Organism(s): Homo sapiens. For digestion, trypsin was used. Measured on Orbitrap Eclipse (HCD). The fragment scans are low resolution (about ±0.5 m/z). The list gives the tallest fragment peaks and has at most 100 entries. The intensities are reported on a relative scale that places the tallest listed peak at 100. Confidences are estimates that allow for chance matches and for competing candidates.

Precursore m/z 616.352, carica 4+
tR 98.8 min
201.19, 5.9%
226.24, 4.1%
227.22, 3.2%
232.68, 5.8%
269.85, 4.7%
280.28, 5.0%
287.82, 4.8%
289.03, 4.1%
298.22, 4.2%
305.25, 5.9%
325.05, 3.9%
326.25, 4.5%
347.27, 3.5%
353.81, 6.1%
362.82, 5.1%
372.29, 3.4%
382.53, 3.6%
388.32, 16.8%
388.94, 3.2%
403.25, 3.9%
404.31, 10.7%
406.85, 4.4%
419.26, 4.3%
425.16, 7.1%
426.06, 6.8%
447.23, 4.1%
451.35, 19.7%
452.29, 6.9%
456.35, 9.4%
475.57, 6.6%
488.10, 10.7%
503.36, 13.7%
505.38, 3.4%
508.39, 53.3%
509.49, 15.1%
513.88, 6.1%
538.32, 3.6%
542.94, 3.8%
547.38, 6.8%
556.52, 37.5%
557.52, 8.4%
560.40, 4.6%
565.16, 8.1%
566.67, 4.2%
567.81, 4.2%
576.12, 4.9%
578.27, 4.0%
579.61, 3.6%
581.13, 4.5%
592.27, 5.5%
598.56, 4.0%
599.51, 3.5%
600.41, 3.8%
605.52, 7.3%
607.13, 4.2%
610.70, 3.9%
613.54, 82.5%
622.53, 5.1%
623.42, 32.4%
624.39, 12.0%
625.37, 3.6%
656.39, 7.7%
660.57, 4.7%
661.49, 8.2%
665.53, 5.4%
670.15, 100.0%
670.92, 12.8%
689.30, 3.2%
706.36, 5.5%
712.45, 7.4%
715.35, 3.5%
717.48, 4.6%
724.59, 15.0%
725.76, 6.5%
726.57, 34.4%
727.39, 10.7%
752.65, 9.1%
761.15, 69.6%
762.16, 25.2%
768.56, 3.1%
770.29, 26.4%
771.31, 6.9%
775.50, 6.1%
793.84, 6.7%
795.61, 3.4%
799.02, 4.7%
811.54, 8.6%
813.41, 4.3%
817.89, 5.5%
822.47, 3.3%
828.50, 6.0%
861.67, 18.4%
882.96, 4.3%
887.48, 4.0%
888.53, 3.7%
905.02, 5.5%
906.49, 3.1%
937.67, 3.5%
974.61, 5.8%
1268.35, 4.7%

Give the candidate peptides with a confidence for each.
(tmtpro)-VVGTQNAHNLISISTDGK(tmtpro) - 0.99

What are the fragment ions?
670.15 (b10++) | 613.54 (b9++) | 761.15 (b12-H2O++) | 508.39 (y2) | 556.52 (b8++) | 726.57 (b11++) | 623.42 (y3) | 770.29 (b12++) | 451.35 (y1) | 509.49 (y2 iso1) | 724.59 (y4) | 503.36 (b2) | 624.39 (y3 iso1) | 404.31 (b1) | 488.10 (b7++) | 811.54 (y5) | 661.49 (b4) | 452.29 (y1 iso1) | 725.76 (y4 iso1) | 974.61 (b7) | 560.40 (b3)

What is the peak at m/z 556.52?
m/z 556.52 represents b8++, namely the first 8 residues (VVGTQNAH), charge 2+.

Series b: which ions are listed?
b1, b2, b3, b4, b7, b8, b9, b10, b11 and b12.

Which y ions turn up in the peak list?
y1, y2, y3, y4 and y5.

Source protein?
Cytoplasmic dynein 1 intermediate chain 2 (DYNC1I2, Q13409), residues 389 to 406.